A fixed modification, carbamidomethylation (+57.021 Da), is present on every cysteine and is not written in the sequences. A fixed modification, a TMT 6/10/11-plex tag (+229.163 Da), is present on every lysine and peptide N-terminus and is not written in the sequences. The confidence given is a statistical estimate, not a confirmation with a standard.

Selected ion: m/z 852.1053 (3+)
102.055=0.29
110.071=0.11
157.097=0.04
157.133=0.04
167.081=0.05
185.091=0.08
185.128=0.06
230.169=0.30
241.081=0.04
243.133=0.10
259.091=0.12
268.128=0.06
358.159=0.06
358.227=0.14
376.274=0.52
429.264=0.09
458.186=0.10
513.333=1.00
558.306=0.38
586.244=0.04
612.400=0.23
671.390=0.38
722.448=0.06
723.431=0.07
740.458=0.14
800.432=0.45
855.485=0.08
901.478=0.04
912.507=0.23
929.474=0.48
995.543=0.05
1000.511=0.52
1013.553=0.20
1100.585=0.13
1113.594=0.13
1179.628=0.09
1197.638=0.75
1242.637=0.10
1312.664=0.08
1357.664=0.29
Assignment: QAEIEEALEDPSTGDQVHK
Match confidence: very high, 99%
Modified residues: only the fixed ones
Precursor error: -0.9 ppm
Explained intensity: 99%
Bonds covered: 18 of 18
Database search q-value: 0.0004
Peak identities: 102.06 = immonium E, 110.07 = immonium H, 157.10 = internal PS-CO, 157.13 = internal AL-CO, 167.08 = internal PS-H2O, 185.09 = internal PS, 185.13 = internal AL, 230.17 = cleaved tag, 241.08 = internal EE-H2O, 243.13 = internal EI, 259.09 = internal EE, 358.16 = internal LED, 358.23 = b1, 376.27 = y1, 429.26 = b2, 458.19 = internal PSTGD, 513.33 = y2, 558.31 = b3, 586.24 = internal PSTGDQ, 612.40 = y3, 671.39 = b4, 722.45 = y4-H2O, 723.43 = y4-NH3, 740.46 = y4, 800.43 = b5, 855.49 = y5, 901.48 = a6, 912.51 = y6, 929.47 = b6, 995.54 = y7-H2O, 1000.51 = b7, 1013.55 = y7, 1100.59 = y8, 1113.59 = b8, 1179.63 = y9-H2O, 1197.64 = y9, 1242.64 = b9, 1312.66 = y10, 1357.66 = b10

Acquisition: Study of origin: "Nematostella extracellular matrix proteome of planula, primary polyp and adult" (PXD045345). The sample under study is from Nematostella vectensis. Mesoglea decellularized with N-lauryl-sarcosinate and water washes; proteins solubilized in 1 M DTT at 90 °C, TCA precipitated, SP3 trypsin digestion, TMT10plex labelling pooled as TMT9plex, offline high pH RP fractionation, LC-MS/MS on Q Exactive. The sample: material: decellularized mesoglea (extracellular matrix). The protein sample was treated with trypsin for digestion. Measurements were performed with Q Exactive as the instrument.